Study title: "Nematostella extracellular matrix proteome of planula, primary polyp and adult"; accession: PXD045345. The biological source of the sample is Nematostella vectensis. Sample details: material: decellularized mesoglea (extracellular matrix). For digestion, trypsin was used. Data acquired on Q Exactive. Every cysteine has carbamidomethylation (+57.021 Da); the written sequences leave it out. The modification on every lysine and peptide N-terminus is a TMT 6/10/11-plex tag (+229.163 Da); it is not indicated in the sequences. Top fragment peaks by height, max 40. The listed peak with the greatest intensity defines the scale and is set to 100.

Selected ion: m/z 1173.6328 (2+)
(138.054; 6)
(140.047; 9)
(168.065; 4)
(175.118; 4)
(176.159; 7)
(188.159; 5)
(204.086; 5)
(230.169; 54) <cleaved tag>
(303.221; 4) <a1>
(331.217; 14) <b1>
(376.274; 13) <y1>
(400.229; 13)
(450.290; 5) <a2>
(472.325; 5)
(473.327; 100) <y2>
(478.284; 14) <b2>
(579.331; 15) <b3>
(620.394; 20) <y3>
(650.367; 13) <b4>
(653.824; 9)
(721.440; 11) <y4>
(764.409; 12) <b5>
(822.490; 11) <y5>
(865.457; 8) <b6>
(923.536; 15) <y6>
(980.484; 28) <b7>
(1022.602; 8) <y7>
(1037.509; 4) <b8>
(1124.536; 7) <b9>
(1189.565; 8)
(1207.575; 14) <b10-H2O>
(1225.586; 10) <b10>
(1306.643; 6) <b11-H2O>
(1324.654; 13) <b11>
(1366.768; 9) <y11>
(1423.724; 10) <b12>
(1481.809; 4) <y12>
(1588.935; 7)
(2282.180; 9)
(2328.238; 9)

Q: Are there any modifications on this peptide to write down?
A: No reportable modification.

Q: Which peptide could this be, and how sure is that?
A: TFTANTDGSTVVTTTFPK 99%

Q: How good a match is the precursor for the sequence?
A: Against the calculated m/z of 1173.6333, the error is -0.4 ppm.

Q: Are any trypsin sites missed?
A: No, none.

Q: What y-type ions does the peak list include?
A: y1, y2, y3, y4, y5, y6, y7, y11 and y12.

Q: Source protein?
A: Macrophage mannose receptor 1-like (NEMVEDRAFT_v1g238062, A7RGE1), residues 2250 to 2267.